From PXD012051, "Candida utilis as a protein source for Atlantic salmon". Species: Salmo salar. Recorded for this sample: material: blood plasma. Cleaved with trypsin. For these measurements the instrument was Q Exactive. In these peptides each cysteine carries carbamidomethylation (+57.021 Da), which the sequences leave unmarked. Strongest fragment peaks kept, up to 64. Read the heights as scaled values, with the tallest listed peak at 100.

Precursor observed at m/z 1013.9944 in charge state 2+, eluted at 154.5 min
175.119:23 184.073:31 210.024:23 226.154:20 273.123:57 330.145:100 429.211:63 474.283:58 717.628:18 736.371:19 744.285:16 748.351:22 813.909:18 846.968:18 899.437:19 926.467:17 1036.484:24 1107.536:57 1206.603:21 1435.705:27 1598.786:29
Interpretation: [+27.9949]-FPGVYTQVAHYFDWIR (fairly confident, 90%)
Modified residues: formylation on the N-terminus | Molecular formula: C99H131N23O24 | Calculated mass: 2025.9737 Da | Cleavages seen: 12 of 15 | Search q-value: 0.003 | Source protein: LOW QUALITY PROTEIN: complement factor I (cfi, A0ABM3EF61) | Taxon: Salmo salar | Observed mass: 2025.974 Da
Annotated peaks: y1 (175.119), y3 (474.283), y5 (736.371), y6 (899.437), y7 (1036.484), y8 (1107.536), y9 (1206.603), y11 (1435.705), y12 (1598.786), y15^2 (926.467), b2 (273.123), b3 (330.145), b4 (429.211)